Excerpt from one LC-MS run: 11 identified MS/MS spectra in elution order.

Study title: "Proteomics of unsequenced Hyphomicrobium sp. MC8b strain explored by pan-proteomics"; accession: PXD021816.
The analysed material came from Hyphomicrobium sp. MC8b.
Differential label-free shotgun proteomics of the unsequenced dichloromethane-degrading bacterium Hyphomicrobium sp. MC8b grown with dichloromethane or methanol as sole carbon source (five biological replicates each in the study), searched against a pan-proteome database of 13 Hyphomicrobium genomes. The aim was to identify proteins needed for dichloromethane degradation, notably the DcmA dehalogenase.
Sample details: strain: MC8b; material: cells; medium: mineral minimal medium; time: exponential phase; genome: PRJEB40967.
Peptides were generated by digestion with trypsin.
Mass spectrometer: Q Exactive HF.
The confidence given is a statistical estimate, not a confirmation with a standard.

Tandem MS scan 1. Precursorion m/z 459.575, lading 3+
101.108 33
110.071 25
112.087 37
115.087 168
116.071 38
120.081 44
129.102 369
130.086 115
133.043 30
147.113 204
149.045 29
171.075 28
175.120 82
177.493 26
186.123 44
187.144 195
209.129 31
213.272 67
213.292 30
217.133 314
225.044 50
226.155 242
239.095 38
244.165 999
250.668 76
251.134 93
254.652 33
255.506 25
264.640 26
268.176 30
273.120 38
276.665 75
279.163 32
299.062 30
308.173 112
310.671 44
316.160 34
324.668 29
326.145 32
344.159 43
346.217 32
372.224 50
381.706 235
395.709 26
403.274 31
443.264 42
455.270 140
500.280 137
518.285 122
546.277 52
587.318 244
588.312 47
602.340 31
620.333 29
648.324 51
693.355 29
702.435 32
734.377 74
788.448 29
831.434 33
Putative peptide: RKTC(cam)PFSGAGAPK
Confidence: near certain
Lower-ranked matches: none in contention
Formula: C59H97N19O17S
Calculated mass: 1375.7031 Da
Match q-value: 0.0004
Identified fragments:
101.108 33 imm K
110.071 25 ?
112.087 37 imm R-NH3
115.087 168 ?
116.071 38 ?
120.081 44 imm F
129.102 369 y1-H2O
130.086 115 y1-NH3
133.043 30 imm C(cam)
147.113 204 y1
149.045 29 ?
171.075 28 ?
175.120 82 ?
177.493 26 ?
186.123 44 ?
187.144 195 ?
209.129 31 ?
213.272 67 ?
213.292 30 ?
217.133 314 ?
225.044 50 ?
226.155 242 y2-H2O
239.095 38 ?
244.165 999 y2
250.668 76 ?
251.134 93 ?
254.652 33 ?
255.506 25 ?
264.640 26 b4-H2O^2
268.176 30 b2-NH3
273.120 38 int. SGAG
276.665 75 ?
279.163 32 ?
299.062 30 ?
308.173 112 ?
310.671 44 ?
316.160 34 ?
324.668 29 ?
326.145 32 ?
344.159 43 ?
346.217 32 ?
372.224 50 y4
381.706 235 ?
395.709 26 b6^2
403.274 31 ?
443.264 42 y5
455.270 140 ?
500.280 137 y6
518.285 122 a4
546.277 52 b4
587.318 244 y7
588.312 47 ?
602.340 31 ?
620.333 29 ?
648.324 51 ?
693.355 29 ?
702.435 32 ?
734.377 74 y8
788.448 29 ?
831.434 33 y9

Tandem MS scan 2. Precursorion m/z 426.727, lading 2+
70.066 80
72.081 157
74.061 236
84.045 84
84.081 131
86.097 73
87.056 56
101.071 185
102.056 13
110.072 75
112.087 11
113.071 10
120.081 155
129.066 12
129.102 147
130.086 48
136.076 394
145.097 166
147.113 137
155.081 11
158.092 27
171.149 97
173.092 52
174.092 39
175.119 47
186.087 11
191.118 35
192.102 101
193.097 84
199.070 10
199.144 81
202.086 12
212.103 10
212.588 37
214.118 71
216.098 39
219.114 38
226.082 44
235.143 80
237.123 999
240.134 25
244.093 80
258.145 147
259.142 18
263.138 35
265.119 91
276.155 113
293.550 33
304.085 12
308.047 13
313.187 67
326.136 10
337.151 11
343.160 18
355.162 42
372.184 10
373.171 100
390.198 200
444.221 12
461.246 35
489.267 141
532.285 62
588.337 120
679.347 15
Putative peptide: TYVVNEK
Confidence: near certain
Lower-ranked matches: none in contention
Formula: C38H61N9O13
Calculated mass: 851.4389 Da
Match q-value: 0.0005
Identified fragments:
70.066 80 ?
72.081 157 imm V
74.061 236 a1
84.045 84 imm E-H2O
84.081 131 imm K-NH3
86.097 73 ?
87.056 56 imm N
101.071 185 ?
102.056 13 imm E
110.072 75 ?
112.087 11 ?
113.071 10 ?
120.081 155 ?
129.066 12 ?
129.102 147 y1-H2O
130.086 48 y1-NH3
136.076 394 imm Y
145.097 166 ?
147.113 137 y1
155.081 11 ?
158.092 27 ?
171.149 97 int. VV-CO
173.092 52 ?
174.092 39 ?
175.119 47 ?
186.087 11 ?
191.118 35 ?
192.102 101 ?
193.097 84 ?
199.070 10 ?
199.144 81 int. VV
202.086 12 ?
212.103 10 ?
212.588 37 ?
214.118 71 int. VN
216.098 39 int. NE-CO
219.114 38 ?
226.082 44 int. NE-H2O
235.143 80 int. YV-CO
237.123 999 a2
240.134 25 ?
244.093 80 int. NE
258.145 147 y2-H2O
259.142 18 ?
263.138 35 int. YV
265.119 91 b2
276.155 113 y2
293.550 33 ?
304.085 12 ?
308.047 13 ?
313.187 67 int. VVN
326.136 10 ?
337.151 11 ?
343.160 18 int. VNE
355.162 42 ?
372.184 10 y3-H2O
373.171 100 y3-NH3
390.198 200 y3
444.221 12 ?
461.246 35 ?
489.267 141 y4
532.285 62 ?
588.337 120 y5
679.347 15 ?

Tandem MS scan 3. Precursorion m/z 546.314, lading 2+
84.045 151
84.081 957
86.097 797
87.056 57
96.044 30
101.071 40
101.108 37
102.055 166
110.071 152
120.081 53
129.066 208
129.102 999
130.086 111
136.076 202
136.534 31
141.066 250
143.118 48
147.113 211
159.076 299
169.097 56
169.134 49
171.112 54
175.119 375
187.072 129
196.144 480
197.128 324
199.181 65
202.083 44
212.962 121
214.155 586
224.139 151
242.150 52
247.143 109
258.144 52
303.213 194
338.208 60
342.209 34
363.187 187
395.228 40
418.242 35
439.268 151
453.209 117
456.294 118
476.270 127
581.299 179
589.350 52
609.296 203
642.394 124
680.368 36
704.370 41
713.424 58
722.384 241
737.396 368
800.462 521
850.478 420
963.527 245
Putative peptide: QILGVYDRK
Confidence: near certain
Lower-ranked matches: none in contention
Formula: C49H82N14O14
Calculated mass: 1090.6135 Da
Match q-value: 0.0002
Identified fragments:
84.045 151 imm Q-NH3
84.081 957 imm K-NH3
86.097 797 imm L/I
87.056 57 ?
96.044 30 ?
101.071 40 a1
101.108 37 imm K
102.055 166 ?
110.071 152 ?
120.081 53 ?
129.066 208 ?
129.102 999 y1-H2O
130.086 111 y1-NH3
136.076 202 imm Y
136.534 31 ?
141.066 250 ?
143.118 48 ?
147.113 211 y1
159.076 299 ?
169.097 56 ?
169.134 49 ?
171.112 54 ?
175.119 375 ?
187.072 129 ?
196.144 480 ?
197.128 324 ?
199.181 65 ?
202.083 44 ?
212.962 121 ?
214.155 586 a2
224.139 151 b2-H2O
242.150 52 b2
247.143 109 ?
258.144 52 ?
303.213 194 y2
338.208 60 b3-NH3
342.209 34 ?
363.187 187 ?
395.228 40 b4-NH3
418.242 35 y3
439.268 151 ?
453.209 117 ?
456.294 118 ?
476.270 127 ?
581.299 179 y4
589.350 52 ?
609.296 203 ?
642.394 124 ?
680.368 36 y5
704.370 41 ?
713.424 58 ?
722.384 241 ?
737.396 368 y6
800.462 521 ?
850.478 420 y7
963.527 245 ?

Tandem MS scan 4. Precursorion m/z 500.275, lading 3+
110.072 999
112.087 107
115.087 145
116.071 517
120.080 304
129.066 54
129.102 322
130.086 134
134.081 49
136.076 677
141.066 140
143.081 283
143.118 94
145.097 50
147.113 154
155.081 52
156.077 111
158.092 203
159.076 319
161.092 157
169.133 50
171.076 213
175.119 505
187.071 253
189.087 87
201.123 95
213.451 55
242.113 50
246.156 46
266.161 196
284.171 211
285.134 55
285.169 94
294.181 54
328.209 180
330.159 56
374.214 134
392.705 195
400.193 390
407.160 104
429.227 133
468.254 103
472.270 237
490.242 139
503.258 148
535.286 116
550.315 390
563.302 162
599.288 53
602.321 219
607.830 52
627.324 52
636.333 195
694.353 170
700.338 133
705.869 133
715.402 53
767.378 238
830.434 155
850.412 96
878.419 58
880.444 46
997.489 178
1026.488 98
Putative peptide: AGRDLRDIVEQAR
Confidence: near certain
Lower-ranked matches: none in contention
Formula: C61H107N23O21
Calculated mass: 1497.8012 Da
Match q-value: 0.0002
Identified fragments:
110.072 999 ?
112.087 107 imm R-NH3
115.087 145 ?
116.071 517 ?
120.080 304 ?
129.066 54 b2
129.102 322 ?
130.086 134 ?
134.081 49 b3-H2O^2
136.076 677 ?
141.066 140 ?
143.081 283 ?
143.118 94 ?
145.097 50 ?
147.113 154 ?
155.081 52 ?
156.077 111 ?
158.092 203 y1-NH3
159.076 319 ?
161.092 157 ?
169.133 50 ?
171.076 213 ?
175.119 505 y1
187.071 253 ?
189.087 87 ?
201.123 95 ?
213.451 55 ?
242.113 50 ?
246.156 46 y2
266.161 196 ?
284.171 211 ?
285.134 55 ?
285.169 94 b3
294.181 54 ?
328.209 180 ?
330.159 56 ?
374.214 134 y3
392.705 195 b7^2
400.193 390 b4
407.160 104 ?
429.227 133 ?
468.254 103 ?
472.270 237 ?
490.242 139 ?
503.258 148 y4
535.286 116 ?
550.315 390 y9^2
563.302 162 b10^2
599.288 53 ?
602.321 219 y5
607.830 52 y10^2
627.324 52 b11^2
636.333 195 ?
694.353 170 ?
700.338 133 ?
705.869 133 y12-NH3^2
715.402 53 y6
767.378 238 b7-NH3
830.434 155 y7
850.412 96 ?
878.419 58 ?
880.444 46 ?
997.489 178 ?
1026.488 98 ?

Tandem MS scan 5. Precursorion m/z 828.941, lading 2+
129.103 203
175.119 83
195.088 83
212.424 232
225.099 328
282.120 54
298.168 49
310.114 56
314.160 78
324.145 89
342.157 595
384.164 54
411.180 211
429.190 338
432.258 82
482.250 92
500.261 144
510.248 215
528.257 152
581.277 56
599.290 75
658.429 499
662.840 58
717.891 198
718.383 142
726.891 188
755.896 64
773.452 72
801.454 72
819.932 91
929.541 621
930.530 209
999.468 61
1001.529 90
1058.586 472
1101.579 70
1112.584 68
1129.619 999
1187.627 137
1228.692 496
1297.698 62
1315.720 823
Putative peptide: FGHSVAEGVDLIREK
Confidence: near certain
Lower-ranked matches: none in contention
Formula: C73H117N21O23
Calculated mass: 1655.8631 Da
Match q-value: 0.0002
Identified fragments:
129.103 203 y1-H2O
175.119 83 ?
195.088 83 int. GH
212.424 232 ?
225.099 328 int. HS
282.120 54 int. GHS
298.168 49 ?
310.114 56 ?
314.160 78 a3
324.145 89 b3-H2O
342.157 595 b3
384.164 54 ?
411.180 211 b4-H2O
429.190 338 b4
432.258 82 y3
482.250 92 ?
500.261 144 a5
510.248 215 b5-H2O
528.257 152 b5
581.277 56 b6-H2O
599.290 75 b6
658.429 499 y5
662.840 58 ?
717.891 198 y13-H2O^2
718.383 142 y13-NH3^2
726.891 188 y13^2
755.896 64 b14^2
773.452 72 y6
801.454 72 ?
819.932 91 precursor-H2O^2
929.541 621 y8
930.530 209 ?
999.468 61 b10
1001.529 90 ?
1058.586 472 y9
1101.579 70 ?
1112.584 68 y10-NH3
1129.619 999 y10
1187.627 137 ?
1228.692 496 y11
1297.698 62 y12-H2O
1315.720 823 y12

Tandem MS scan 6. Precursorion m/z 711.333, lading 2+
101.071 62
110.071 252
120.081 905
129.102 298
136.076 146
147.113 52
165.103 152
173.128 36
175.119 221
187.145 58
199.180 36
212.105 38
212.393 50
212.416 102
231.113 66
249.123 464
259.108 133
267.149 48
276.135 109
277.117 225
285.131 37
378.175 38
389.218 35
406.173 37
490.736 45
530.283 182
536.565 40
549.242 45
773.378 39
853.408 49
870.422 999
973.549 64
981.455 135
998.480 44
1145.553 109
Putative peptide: EFFQPNEAHFR
Confidence: near certain
Lower-ranked matches: none in contention
Formula: C66H88N18O18
Calculated mass: 1420.6524 Da
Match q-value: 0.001
Identified fragments:
101.071 62 imm Q
110.071 252 imm H
120.081 905 imm F
129.102 298 ?
136.076 146 ?
147.113 52 ?
165.103 152 ?
173.128 36 ?
175.119 221 y1
187.145 58 ?
199.180 36 ?
212.105 38 int. PN
212.393 50 ?
212.416 102 ?
231.113 66 ?
249.123 464 a2
259.108 133 b2-H2O
267.149 48 ?
276.135 109 int. FQ
277.117 225 b2
285.131 37 ?
378.175 38 ?
389.218 35 ?
406.173 37 b3-H2O
490.736 45 y8-H2O^2
530.283 182 y4
536.565 40 ?
549.242 45 int. PNEAH
773.378 39 ?
853.408 49 ?
870.422 999 y7
973.549 64 ?
981.455 135 y8-NH3
998.480 44 y8
1145.553 109 y9

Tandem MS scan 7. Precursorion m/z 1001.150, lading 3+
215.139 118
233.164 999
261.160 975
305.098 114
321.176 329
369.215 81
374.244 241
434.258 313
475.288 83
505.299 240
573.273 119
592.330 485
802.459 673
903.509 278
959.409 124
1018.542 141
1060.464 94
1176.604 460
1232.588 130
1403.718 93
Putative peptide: FLLTPM(ox)AEKGEEATGSM(ox)GTDTPISALSSK
Confidence: very likely
Lower-ranked matches: none in contention
Formula: C127H209N31O48S2
Calculated mass: 3000.4308 Da
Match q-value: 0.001
Identified fragments:
215.139 118 int. LT
233.164 999 a2
261.160 975 b2
305.098 114 ?
321.176 329 y3
369.215 81 int. PISA
374.244 241 b3
434.258 313 y4
475.288 83 b4
505.299 240 y5
573.273 119 ?
592.330 485 y6
802.459 673 y8
903.509 278 y9
959.409 124 ?
1018.542 141 y10
1060.464 94 ?
1176.604 460 y12
1232.588 130 ?
1403.718 93 ?

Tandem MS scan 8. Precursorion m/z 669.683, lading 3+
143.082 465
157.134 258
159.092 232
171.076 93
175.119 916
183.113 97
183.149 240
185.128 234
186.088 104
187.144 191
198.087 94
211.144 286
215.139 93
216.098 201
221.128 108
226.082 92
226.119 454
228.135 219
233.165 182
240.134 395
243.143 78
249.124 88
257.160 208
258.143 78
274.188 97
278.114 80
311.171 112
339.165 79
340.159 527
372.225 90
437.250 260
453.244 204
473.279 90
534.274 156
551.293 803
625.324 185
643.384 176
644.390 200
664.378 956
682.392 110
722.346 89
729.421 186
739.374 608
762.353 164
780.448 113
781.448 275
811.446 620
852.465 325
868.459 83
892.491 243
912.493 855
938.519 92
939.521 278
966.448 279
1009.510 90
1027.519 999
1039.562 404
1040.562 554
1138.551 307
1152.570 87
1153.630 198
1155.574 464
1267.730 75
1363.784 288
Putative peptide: AAEKPQNLQDTFLNYVR
Confidence: near certain
Lower-ranked matches: none in contention
Formula: C89H139N25O28
Calculated mass: 2006.0221 Da
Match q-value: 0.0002
Identified fragments:
143.082 465 b2
157.134 258 ?
159.092 232 ?
171.076 93 ?
175.119 916 y1
183.113 97 ?
183.149 240 ?
185.128 234 ?
186.088 104 ?
187.144 191 ?
198.087 94 ?
211.144 286 ?
215.139 93 ?
216.098 201 ?
221.128 108 int. TF-CO
226.082 92 ?
226.119 454 int. PQ
228.135 219 int. NL
233.165 182 ?
240.134 395 b5-H2O^2
243.143 78 ?
249.124 88 int. TF
257.160 208 y2-NH3
258.143 78 int. EK
274.188 97 y2
278.114 80 int. NY
311.171 112 ?
339.165 79 ?
340.159 527 int. PQN
372.225 90 ?
437.250 260 y3
453.244 204 int. PQNL
473.279 90 ?
534.274 156 ?
551.293 803 y4
625.324 185 b6
643.384 176 ?
644.390 200 ?
664.378 956 y5
682.392 110 ?
722.346 89 b7-NH3
729.421 186 ?
739.374 608 b7
762.353 164 ?
780.448 113 ?
781.448 275 ?
811.446 620 y6
852.465 325 b8
868.459 83 y14^2
892.491 243 ?
912.493 855 y7
938.519 92 ?
939.521 278 ?
966.448 279 ?
1009.510 90 y8-H2O
1027.519 999 y8
1039.562 404 ?
1040.562 554 ?
1138.551 307 y9-NH3
1152.570 87 ?
1153.630 198 ?
1155.574 464 y9
1267.730 75 ?
1363.784 288 ?

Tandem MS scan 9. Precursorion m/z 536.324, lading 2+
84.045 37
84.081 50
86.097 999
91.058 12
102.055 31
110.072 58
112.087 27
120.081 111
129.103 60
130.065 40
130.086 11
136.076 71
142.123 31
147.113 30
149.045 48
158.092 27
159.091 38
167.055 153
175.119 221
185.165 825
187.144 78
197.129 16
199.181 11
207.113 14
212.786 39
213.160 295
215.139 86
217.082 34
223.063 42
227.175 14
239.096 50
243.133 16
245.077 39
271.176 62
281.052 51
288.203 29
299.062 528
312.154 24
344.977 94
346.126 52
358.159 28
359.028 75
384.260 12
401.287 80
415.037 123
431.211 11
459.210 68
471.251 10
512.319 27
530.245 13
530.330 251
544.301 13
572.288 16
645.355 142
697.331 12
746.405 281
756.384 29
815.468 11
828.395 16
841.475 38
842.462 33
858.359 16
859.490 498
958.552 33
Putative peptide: LVLTDELIR
Confidence: near certain
Lower-ranked matches: none in contention
Formula: C48H86N12O15
Calculated mass: 1070.6336 Da
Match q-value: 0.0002
Identified fragments:
84.045 37 imm E-H2O
84.081 50 ?
86.097 999 imm L/I
91.058 12 ?
102.055 31 imm E
110.072 58 ?
112.087 27 imm R-NH3
120.081 111 ?
129.103 60 ?
130.065 40 ?
130.086 11 ?
136.076 71 ?
142.123 31 ?
147.113 30 ?
149.045 48 ?
158.092 27 y1-NH3
159.091 38 ?
167.055 153 ?
175.119 221 y1
185.165 825 a2
187.144 78 int. LT-CO
197.129 16 int. LT-H2O
199.181 11 int. LI-CO
207.113 14 ?
212.786 39 ?
213.160 295 b2
215.139 86 int. LT
217.082 34 int. TD
223.063 42 ?
227.175 14 int. LI
239.096 50 ?
243.133 16 int. EL
245.077 39 int. DE
271.176 62 y2-NH3
281.052 51 ?
288.203 29 y2
299.062 528 ?
312.154 24 ?
344.977 94 ?
346.126 52 int. TDE
358.159 28 int. DEL
359.028 75 ?
384.260 12 y3-NH3
401.287 80 y3
415.037 123 ?
431.211 11 ?
459.210 68 int. LTDE
471.251 10 ?
512.319 27 y4-H2O
530.245 13 ?
530.330 251 y4
544.301 13 ?
572.288 16 ?
645.355 142 y5
697.331 12 ?
746.405 281 y6
756.384 29 ?
815.468 11 ?
828.395 16 ?
841.475 38 y7-H2O
842.462 33 y7-NH3
858.359 16 ?
859.490 498 y7
958.552 33 y8

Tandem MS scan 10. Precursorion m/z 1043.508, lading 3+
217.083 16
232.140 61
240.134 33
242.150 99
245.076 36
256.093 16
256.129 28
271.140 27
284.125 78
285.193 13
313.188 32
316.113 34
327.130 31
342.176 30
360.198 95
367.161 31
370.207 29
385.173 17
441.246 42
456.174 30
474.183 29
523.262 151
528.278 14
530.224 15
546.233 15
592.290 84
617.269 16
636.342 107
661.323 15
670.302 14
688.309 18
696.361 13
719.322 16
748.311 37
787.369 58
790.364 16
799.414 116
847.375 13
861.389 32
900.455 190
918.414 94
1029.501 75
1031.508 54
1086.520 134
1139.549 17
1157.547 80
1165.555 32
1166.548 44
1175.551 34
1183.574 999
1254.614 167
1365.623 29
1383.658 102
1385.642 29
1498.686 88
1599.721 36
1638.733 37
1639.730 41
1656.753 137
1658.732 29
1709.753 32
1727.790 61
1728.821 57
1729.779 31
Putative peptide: AIAAGASC(cam)VMIGSLLGGTDEAPGETYLYQGR
Confidence: very likely
Lower-ranked matches: none in contention
Formula: C134H214N36O46S2
Calculated mass: 3127.4954 Da
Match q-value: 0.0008
Identified fragments:
217.083 16 int. TD
232.140 61 y2
240.134 33 ?
242.150 99 ?
245.076 36 int. DE
256.093 16 ?
256.129 28 ?
271.140 27 int. AAGA
284.125 78 int. PGE
285.193 13 ?
313.188 32 int. IAAG
316.113 34 int. DEA
327.130 31 ?
342.176 30 ?
360.198 95 y3
367.161 31 ?
370.207 29 ?
385.173 17 int. PGET
441.246 42 ?
456.174 30 ?
474.183 29 ?
523.262 151 y4
528.278 14 ?
530.224 15 ?
546.233 15 ?
592.290 84 y10^2
617.269 16 ?
636.342 107 y5
661.323 15 int. PGETYL
670.302 14 ?
688.309 18 ?
696.361 13 ?
719.322 16 ?
748.311 37 ?
787.369 58 ?
790.364 16 ?
799.414 116 y6
847.375 13 ?
861.389 32 ?
900.455 190 y7
918.414 94 ?
1029.501 75 y8
1031.508 54 ?
1086.520 134 y9
1139.549 17 ?
1157.547 80 ?
1165.555 32 y10-H2O
1166.548 44 y10-NH3
1175.551 34 ?
1183.574 999 y10
1254.614 167 y11
1365.623 29 y12-H2O
1383.658 102 y12
1385.642 29 ?
1498.686 88 y13
1599.721 36 y14
1638.733 37 y15-H2O
1639.730 41 y15-NH3
1656.753 137 y15
1658.732 29 ?
1709.753 32 ?
1727.790 61 ?
1728.821 57 ?
1729.779 31 ?

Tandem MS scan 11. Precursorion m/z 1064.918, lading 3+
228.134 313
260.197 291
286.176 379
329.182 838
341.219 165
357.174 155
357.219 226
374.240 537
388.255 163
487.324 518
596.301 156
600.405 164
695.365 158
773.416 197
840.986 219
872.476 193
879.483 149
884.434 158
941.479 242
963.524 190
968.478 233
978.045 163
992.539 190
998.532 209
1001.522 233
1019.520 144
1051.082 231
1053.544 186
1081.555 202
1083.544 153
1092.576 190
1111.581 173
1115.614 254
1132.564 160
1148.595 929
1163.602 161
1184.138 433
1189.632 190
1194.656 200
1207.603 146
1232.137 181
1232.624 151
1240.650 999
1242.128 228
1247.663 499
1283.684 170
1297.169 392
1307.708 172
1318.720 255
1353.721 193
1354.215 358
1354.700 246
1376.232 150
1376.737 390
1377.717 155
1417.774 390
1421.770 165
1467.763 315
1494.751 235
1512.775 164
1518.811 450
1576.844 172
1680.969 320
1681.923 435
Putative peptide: TVQIDGVLHEFSSVPGVREDVTNIILNIK
Confidence: very likely
Lower-ranked matches: none in contention
Formula: C142H234N38O45
Calculated mass: 3191.7190 Da
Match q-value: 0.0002
Identified fragments:
228.134 313 ?
260.197 291 y2
286.176 379 ?
329.182 838 b3
341.219 165 int. VQI
357.174 155 int. QID
357.219 226 y3-NH3
374.240 537 y3
388.255 163 ?
487.324 518 y4
596.301 156 b6-H2O
600.405 164 y5
695.365 158 b7-H2O
773.416 197 ?
840.986 219 y15^2
872.476 193 ?
879.483 149 ?
884.434 158 ?
941.479 242 ?
963.524 190 b9
968.478 233 ?
978.045 163 ?
992.539 190 ?
998.532 209 ?
1001.522 233 ?
1019.520 144 ?
1051.082 231 y19^2
1053.544 186 ?
1081.555 202 ?
1083.544 153 b20^2
1092.576 190 b10
1111.581 173 ?
1115.614 254 y20^2
1132.564 160 ?
1148.595 929 ?
1163.602 161 ?
1184.138 433 y21^2
1189.632 190 ?
1194.656 200 ?
1207.603 146 ?
1232.137 181 ?
1232.624 151 ?
1240.650 999 ?
1242.128 228 ?
1247.663 499 ?
1283.684 170 ?
1297.169 392 b24^2
1307.708 172 ?
1318.720 255 y24^2
1353.721 193 b25^2
1354.215 358 b25^2 iso1
1354.700 246 ?
1376.232 150 y25^2
1376.737 390 y25^2 iso1
1377.717 155 ?
1417.774 390 ?
1421.770 165 ?
1467.763 315 ?
1494.751 235 b14-H2O
1512.775 164 b14
1518.811 450 ?
1576.844 172 ?
1680.969 320 y15
1681.923 435 ?